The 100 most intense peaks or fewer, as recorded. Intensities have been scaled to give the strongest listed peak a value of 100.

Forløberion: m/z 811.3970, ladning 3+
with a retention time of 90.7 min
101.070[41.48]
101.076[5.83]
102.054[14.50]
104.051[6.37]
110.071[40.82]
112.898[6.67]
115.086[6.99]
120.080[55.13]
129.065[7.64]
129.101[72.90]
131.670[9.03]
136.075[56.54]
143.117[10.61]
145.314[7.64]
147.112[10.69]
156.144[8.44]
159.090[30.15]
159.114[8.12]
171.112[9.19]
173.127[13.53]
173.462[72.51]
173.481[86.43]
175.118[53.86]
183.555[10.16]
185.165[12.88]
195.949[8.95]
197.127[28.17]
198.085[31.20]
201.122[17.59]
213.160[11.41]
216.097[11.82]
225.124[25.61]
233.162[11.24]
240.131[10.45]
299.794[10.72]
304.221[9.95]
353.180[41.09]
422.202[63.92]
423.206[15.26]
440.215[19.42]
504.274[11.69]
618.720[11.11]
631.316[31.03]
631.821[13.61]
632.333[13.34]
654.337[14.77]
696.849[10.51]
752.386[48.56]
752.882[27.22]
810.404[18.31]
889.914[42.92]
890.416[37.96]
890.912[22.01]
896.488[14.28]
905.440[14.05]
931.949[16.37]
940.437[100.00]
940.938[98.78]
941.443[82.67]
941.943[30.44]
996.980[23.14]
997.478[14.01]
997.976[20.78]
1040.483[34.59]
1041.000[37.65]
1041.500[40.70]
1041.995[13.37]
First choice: (pyro)-QLQSLTC(cam)DLESLRGTNESLER
Reliability: 90%
Molecular formula: C99H166N30O39S
Monoisotopic mass: 2431.1649 Da
Matched intensity: 48%
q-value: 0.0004
Organism: Homo sapiens
Measured neutral mass: 2431.169 Da
Stretches of unproven order: Q1-L2, C7-D8, L9-E17, S18-E20
Ions assigned: 101.070 -> immonium Q, 102.054 -> immonium E, 175.118 -> y1, 197.127 -> a2, 225.124 -> b2, 353.180 -> b3, 422.202 -> b4-H2O, 423.206 -> b4-H2O iso1, 440.215 -> b4, 504.274 -> y4, 654.337 -> b6, 752.386 -> y13²⁺, 752.882 -> y13²⁺ iso1, 889.914 -> y15²⁺, 890.416 -> y15²⁺ iso1, 890.912 -> y15²⁺ iso2, 940.437 -> y16²⁺, 940.938 -> y16²⁺ iso1, 941.443 -> y16²⁺ iso2, 941.943 -> y16²⁺ iso3, 996.980 -> y17²⁺, 997.478 -> y17²⁺ iso1, 997.976 -> y17²⁺ iso2

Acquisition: Species of origin: Homo sapiens. Sample details: material: brain, cerebellar vermis; hemisphere: left; extract: TiO2 phosphopeptide enrichment. Protease: trypsin. These are HCD spectra acquired on Orbitrap Fusion.